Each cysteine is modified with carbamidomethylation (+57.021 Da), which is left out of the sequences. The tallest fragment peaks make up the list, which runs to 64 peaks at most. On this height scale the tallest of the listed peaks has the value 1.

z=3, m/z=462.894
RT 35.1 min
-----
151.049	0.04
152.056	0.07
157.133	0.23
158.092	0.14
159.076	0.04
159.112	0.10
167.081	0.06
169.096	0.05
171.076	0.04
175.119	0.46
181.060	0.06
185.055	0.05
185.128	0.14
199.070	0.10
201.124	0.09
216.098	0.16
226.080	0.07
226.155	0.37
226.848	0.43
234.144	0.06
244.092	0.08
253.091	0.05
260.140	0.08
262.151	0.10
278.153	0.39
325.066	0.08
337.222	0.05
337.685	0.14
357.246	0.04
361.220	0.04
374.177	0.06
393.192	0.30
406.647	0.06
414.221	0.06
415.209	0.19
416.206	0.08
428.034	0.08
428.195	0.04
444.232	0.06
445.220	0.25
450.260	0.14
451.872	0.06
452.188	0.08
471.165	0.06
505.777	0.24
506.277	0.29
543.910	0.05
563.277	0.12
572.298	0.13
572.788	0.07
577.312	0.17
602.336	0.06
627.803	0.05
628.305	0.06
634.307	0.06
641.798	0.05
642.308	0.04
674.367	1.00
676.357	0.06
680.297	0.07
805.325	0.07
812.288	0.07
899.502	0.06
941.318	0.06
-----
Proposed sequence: NEDEPKPALMSR (prob. 99%)
PTMs: none | Formula: C57H95N17O21S | Theoretical neutral mass: 1385.6609 Da | Intensity explained: 52% | Taxon: Escherichia coli | Order not fixed by the main ion series: N1-E2, D3-E4, P5-K6
Fragment matches:
ion	m/z
int AL-CO	157.133
y1-NH3	158.092
int PA	169.096
y1	175.119
int AL	185.128
a2	216.098
b2-H2O	226.080
int PK	226.155
b2	244.092
y2	262.151
y6++	337.685
y3	393.192
y8++	450.260
y9-H2O++	505.777
y4	506.277
y10++	572.298
y5	577.312
y11-NH3++	628.305
y6	674.367

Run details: Biological source: Escherichia coli. The sample: material: cells. The protein sample was treated with trypsin for digestion. Fragmentation was carried out by HCD.